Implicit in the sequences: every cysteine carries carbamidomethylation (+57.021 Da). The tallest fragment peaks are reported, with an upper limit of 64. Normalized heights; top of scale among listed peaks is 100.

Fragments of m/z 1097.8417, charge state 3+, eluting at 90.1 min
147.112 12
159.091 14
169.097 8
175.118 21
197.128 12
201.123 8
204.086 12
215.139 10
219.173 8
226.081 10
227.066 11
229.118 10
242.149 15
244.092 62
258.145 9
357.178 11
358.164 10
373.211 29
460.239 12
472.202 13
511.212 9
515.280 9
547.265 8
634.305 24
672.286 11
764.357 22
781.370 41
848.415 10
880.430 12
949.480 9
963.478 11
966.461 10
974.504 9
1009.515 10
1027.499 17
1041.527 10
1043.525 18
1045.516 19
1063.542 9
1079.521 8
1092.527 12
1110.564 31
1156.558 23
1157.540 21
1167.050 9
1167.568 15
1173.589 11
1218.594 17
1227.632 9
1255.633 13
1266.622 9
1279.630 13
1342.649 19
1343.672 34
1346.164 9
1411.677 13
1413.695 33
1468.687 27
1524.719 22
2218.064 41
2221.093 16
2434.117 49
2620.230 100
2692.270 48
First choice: DQLDEAWTDERFPFQASVEFVFSSSPEK
Est. probability: 99%
Calculated mass: 3290.5044 Da; Matched intensity: 58%; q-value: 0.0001; Protein: Tensin-2 (TNS2, Q63HR2); Location: 401-428; Taxon: Homo sapiens; Order not shown by the fragments: D1-Q2, E10-Q15, P26-E27
Explained peaks:
147.112: y1
159.091: Imm-W
201.123: internal LD-CO
226.081: b2-H2O
227.066: b2-NH3
229.118: internal LD
242.149: internal QL
244.092: b2
258.145: y2-H2O
357.178: b3
373.211: y3
460.239: y4
472.202: b4
547.265: y5
634.305: y6
672.286: b6
764.357: y7-NH3
781.370: y7
880.430: y8
1009.515: y9-H2O
1027.499: y9
1156.558: y10
1167.050: y20 2+
1255.633: y11
1342.649: y12
1346.164: y23 2+
1413.695: y13
1524.719: y26 2+
2218.064: y19
2434.117: y21
2620.230: y22

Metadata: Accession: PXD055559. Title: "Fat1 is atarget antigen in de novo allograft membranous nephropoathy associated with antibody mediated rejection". The origin of the sample is Homo sapiens. The study searched for the target antigen of PLA2R-negative de novo membranous nephropathy in kidney allografts by laser microdissection of glomeruli and mass spectrometry. Glomeruli from de novo membranous nephropathy cases with concurrent antibody-mediated rejection were analysed. Sample conditions: material: kidney allograft glomeruli (laser-microdissected, FFPE). Peptides were produced with trypsin as the protease. What were the spectra measured on? Q Exactive.